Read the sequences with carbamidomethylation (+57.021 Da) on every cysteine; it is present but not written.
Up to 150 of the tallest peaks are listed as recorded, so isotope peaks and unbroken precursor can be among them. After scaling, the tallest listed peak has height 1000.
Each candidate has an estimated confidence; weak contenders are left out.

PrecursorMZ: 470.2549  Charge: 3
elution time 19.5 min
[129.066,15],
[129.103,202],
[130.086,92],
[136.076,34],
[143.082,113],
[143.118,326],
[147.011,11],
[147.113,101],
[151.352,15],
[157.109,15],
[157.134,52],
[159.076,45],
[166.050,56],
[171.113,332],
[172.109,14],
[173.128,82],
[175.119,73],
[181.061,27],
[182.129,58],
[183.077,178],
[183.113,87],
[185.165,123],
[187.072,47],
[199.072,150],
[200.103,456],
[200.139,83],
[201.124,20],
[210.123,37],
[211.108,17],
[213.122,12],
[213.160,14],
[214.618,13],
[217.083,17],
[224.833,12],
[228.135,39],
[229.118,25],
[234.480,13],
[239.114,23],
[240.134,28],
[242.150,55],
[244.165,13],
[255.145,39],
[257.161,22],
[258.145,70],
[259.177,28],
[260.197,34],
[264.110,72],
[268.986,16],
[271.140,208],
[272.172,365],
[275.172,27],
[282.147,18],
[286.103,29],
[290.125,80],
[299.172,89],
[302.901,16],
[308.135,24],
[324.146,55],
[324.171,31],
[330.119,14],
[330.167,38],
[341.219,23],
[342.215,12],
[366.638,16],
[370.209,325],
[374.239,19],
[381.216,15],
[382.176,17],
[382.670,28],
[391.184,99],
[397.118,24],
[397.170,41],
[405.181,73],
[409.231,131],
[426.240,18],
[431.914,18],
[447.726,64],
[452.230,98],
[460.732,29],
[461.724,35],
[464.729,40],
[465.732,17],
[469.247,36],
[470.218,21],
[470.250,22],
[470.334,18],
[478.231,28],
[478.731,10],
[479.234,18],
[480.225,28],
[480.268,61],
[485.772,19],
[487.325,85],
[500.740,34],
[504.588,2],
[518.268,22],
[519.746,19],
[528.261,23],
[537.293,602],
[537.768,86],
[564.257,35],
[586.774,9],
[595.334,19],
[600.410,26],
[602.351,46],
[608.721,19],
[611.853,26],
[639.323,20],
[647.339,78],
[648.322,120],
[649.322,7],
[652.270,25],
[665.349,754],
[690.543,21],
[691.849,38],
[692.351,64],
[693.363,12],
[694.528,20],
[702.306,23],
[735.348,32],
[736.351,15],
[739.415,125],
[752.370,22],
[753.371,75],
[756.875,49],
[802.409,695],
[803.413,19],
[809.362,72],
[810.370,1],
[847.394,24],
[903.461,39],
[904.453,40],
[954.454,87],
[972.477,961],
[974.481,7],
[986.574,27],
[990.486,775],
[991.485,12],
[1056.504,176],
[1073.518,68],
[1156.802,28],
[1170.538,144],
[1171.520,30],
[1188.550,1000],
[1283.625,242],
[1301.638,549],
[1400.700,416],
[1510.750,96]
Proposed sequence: DAEKNNHILVQK
Match confidence: fairly high, 90%
Runners-up: none
Modified residues: none
Chemical formula: C60H101N19O20
Theoretical neutral mass: 1407.7470 Da
Precursor error: -2.9 ppm
Matched intensity: 7%
Bond coverage: 7 of 11
Residues the ladder does not order: E3-H7
Explained peaks: 147.11 -> y1, 275.17 -> y2, 374.24 -> y3, 487.33 -> y4, 244.17 -> y4^2, 600.41 -> y5, 611.85 -> y10^2, 431.91 -> y11^3, 187.07 -> b2, 809.36 -> b7, 405.18 -> b7^2, 461.72 -> b8^2, 518.27 -> b9^2, 129.10 -> y1-H2O, 130.09 -> y1-NH3, 257.16 -> y2-H2O, 258.15 -> y2-NH3, 159.08 -> a2, 810.37 -> b7 iso1

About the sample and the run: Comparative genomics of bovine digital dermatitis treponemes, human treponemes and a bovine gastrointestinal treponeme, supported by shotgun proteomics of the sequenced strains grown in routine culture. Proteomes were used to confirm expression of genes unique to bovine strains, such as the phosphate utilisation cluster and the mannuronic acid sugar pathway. The sample: organism: Treponema phagedenis; material: cell pellet. The digestion used trypsin. Acquired on Q Exactive.